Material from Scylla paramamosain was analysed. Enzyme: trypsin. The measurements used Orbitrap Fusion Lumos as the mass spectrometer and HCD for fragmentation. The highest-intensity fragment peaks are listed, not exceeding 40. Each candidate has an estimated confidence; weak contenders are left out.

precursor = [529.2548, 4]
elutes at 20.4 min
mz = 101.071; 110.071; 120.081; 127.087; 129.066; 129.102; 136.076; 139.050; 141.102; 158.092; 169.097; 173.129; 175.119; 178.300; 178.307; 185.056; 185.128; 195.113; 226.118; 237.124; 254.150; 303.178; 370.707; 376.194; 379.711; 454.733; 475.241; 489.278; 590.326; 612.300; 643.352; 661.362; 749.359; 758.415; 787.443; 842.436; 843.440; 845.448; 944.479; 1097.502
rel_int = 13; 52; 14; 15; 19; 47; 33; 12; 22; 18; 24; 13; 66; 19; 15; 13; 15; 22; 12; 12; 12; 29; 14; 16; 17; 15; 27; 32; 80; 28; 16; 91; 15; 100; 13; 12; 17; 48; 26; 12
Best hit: DNQSLM(+15.99)AIKNAYHHHYR
Match confidence: fairly confident, 90%
Modified residues: oxidation on M6 | Formula: C91H136N30O27S | Matched intensity: 25% | Precursor neutral mass: 2112.990 Da | Order not shown by the fragments: D1-K9, N10-Y12, H15-Y16
Fragment matches:
y1: 175.119
immonium H: 110.071
immonium Y: 136.076
y4: 612.300
y3: 475.241
y1-NH3: 158.092
y5: 749.359
immonium Q: 101.071
y8: 1097.502